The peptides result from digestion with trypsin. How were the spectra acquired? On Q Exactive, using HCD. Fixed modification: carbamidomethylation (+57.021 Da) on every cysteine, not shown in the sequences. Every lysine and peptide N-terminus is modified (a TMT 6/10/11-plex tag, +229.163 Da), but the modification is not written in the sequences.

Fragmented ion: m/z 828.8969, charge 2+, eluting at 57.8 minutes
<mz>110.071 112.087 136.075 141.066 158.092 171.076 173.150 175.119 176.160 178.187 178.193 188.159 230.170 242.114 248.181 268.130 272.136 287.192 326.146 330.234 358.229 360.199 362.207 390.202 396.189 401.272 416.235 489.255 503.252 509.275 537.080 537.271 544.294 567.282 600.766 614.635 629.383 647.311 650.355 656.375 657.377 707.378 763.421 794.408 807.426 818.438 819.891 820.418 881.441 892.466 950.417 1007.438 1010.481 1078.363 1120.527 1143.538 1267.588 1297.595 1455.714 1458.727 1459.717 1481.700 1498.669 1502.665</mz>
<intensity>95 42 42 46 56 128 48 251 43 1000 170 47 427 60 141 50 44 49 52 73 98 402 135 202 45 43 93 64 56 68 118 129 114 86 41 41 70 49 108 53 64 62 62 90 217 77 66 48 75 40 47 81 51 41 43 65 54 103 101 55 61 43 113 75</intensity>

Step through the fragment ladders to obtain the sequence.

Precursor at m/z 828.8969 and 2+, hence neutral mass 1655.779 Da.

y series, read from the C-terminus, starting from water plus a proton (19.018):
y1 175.119: +156.101 = R
y3 360.199: +185.080 = tentatively A + N, or G + Q, order unknown
y ion 647.311: +287.112 = tentatively T + W, order unknown
y ion 950.417: +303.106 = residues not identified by this step
y ion 1007.438: +57.021 = G
y ion 1120.527: +113.089 = L/I
y ion 1267.588: +147.061 = F
MH+ - last y ion: 389.20 = C(+57.02) with the terminal +229.16

Take a proton (1.007) as the start and read the b series from the N-terminus:
b1 390.202: +389.195 = C(+57.02) with the terminal +229.16
b2 537.271: +147.069 = F
b3 650.355: +113.084 = L/I
b4 707.378: +57.023 = G
b5 794.408: +87.030 = S
b6 881.441: +87.033 = S
b7 1010.481: +129.040 = E
b ion 1297.595: +287.114 = tentatively T + W, order unknown
(MH+ - H2O) less the final b ion: 341.18 = residues not identified by this step

That gives CFLGSSE[287.114 Da][185.080 Da]R; these steps do not settle the rest. L is written for L/I.

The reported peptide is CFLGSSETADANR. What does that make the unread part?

287.114 Da is TAD, whose residues add up to 287.112.
185.080 Da is AN, whose residues add up to 185.080.
The whole peptide comes to 1655.778 Da, against 1655.779 measured.

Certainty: 0.99
Fragment matches: 112.09 -> imm R-NH3, 158.09 -> y1-NH3, 175.12 -> y1, 230.17 -> intact tag, 272.14 -> y2-NH3, 360.20 -> y3, 362.21 -> a1, 390.20 -> b1, 509.28 -> a2, 537.27 -> b2, 647.31 -> y6, 650.36 -> b3, 707.38 -> b4, 794.41 -> b5, 819.89 -> prec-H2O 2+, 881.44 -> b6, 950.42 -> y9, 1007.44 -> y10, 1010.48 -> b7, 1120.53 -> y11, 1267.59 -> y12, 1297.60 -> b10